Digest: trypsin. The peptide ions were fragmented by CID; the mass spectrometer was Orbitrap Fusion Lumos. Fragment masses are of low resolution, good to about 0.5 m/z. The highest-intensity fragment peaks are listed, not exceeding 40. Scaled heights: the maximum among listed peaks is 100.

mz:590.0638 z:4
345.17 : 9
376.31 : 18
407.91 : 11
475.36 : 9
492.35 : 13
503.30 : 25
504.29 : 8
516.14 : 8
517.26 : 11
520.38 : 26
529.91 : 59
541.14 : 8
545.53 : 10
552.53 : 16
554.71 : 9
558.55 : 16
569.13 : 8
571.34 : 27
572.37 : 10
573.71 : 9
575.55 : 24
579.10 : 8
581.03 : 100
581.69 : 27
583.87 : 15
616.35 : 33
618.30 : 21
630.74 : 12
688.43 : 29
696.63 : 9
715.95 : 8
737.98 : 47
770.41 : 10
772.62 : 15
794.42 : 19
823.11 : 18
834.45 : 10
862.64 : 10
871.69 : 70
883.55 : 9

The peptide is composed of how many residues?
Its length is 19 residues.

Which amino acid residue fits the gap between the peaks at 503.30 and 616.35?
Measured gap 113.05 versus residue mass 113.08: a match to leucine or isoleucine (L/I).

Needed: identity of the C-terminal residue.
R, arginine.

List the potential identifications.
[TMT6plex]-C[Carbamidomethyl]ILPGLVDAHTHPVWAGER [very strong, 99%]

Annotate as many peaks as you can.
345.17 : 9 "?"
376.31 : 18 "?"
407.91 : 11 "y7^2"
475.36 : 9 "a2"
492.35 : 13 "?"
503.30 : 25 "b2"
504.29 : 8 "b2 iso1"
516.14 : 8 "?"
517.26 : 11 "?"
520.38 : 26 "?"
529.91 : 59 "y14^3"
541.14 : 8 "?"
545.53 : 10 "?"
552.53 : 16 "?"
554.71 : 9 "?"
558.55 : 16 "?"
569.13 : 8 "?"
571.34 : 27 "?"
572.37 : 10 "?"
573.71 : 9 "?"
575.55 : 24 "?"
579.10 : 8 "?"
581.03 : 100 "b14^3"
581.69 : 27 "?"
583.87 : 15 "?"
616.35 : 33 "b3"
618.30 : 21 "y5"
630.74 : 12 "y11^2"
688.43 : 29 "y12^2"
696.63 : 9 "?"
715.95 : 8 "?"
737.98 : 47 "y13^2"
770.41 : 10 "b5"
772.62 : 15 "b12^2"
794.42 : 19 "y14^2"
823.11 : 18 "y15^2"
834.45 : 10 "?"
862.64 : 10 "?"
871.69 : 70 "y16^2"
883.55 : 9 "b6"

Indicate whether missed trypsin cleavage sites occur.
Zero.